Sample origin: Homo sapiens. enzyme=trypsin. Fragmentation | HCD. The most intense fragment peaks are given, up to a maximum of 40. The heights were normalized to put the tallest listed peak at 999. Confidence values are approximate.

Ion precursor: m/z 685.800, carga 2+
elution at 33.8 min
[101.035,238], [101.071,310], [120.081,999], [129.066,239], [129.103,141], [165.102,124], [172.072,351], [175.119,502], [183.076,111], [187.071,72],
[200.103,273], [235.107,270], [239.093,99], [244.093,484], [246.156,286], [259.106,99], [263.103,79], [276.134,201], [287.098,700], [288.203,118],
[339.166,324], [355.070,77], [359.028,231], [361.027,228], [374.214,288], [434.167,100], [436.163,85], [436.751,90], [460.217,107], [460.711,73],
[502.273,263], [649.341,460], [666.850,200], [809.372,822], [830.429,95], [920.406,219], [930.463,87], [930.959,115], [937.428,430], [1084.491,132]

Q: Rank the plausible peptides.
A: [Carbamyl]-GADFQC[Carbamidomethyl]FQQAR
Chance of being right: 0.99
Next best: none close

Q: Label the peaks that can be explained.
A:
m/z 175.119: y1
m/z 246.156: y2
m/z 374.214: y3
m/z 502.273: y4
m/z 649.341: y5
m/z 809.372: y6
m/z 937.428: y7
m/z 1084.491: y8
m/z 101.035: b1
m/z 172.072: b2
m/z 287.098: b3
m/z 434.167: b4
m/z 920.406: y7-17
m/z 259.106: a3
m/z 187.071: internal AD
m/z 200.103: internal QA
m/z 235.107: internal DF-28
m/z 263.103: internal DF
m/z 276.134: internal FQ
m/z 436.163: internal FQC[Carbamidomethyl]
m/z 101.071: Imm-Q
m/z 120.081: Imm-F

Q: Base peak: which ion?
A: What appears at m/z 120.081 is Imm-F, namely the immonium ion of phenylalanine.

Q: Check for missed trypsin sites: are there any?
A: Count: 0.